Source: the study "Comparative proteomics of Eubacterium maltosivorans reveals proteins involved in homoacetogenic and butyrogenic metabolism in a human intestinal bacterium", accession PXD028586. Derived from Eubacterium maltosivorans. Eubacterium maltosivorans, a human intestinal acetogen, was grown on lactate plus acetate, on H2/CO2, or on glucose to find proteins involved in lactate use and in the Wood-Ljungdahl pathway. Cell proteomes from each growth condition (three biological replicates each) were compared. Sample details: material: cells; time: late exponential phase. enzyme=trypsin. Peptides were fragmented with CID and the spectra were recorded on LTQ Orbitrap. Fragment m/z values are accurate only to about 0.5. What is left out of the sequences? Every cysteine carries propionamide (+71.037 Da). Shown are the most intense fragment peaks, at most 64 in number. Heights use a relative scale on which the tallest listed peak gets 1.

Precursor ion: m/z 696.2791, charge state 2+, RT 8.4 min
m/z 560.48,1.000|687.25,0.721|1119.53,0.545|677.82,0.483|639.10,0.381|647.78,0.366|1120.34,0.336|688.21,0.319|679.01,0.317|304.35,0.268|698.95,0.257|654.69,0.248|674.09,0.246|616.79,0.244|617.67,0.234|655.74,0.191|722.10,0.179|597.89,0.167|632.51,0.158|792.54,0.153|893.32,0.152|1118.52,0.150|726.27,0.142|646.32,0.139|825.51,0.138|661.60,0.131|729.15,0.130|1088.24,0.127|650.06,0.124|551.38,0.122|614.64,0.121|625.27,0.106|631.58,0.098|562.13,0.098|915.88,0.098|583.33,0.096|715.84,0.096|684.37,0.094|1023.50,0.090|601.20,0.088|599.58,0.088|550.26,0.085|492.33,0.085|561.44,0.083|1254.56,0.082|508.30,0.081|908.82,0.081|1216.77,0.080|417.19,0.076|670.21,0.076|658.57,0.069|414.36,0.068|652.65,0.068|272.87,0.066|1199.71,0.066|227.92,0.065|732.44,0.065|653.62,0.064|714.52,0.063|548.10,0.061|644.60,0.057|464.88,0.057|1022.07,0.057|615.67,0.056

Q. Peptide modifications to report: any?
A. None.

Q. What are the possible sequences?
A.
1. GTNPETDEEDER, probability 99%

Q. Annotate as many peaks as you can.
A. 304.35 (y2) | 548.10 (y4) | 792.54 (y6) | 893.32 (y7) | 1119.53 (y9) | 560.48 (y9(2+)) | 583.33 (b6-17) | 1199.71 (b11-18) | 687.25 (precursor-18(2+)) | 1120.34 (y9 isotope)

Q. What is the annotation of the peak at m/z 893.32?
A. That's y7 at m/z 893.32, in other words the last 7 residues (TDEEDER), charge 1+.

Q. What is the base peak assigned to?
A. For m/z 560.48, the assignment is y9(2+): the last 9 residues (PETDEEDER), charge 2+.

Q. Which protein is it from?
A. Elongation factor G (fusA, A0A4P9C8N5), residues 289 to 300.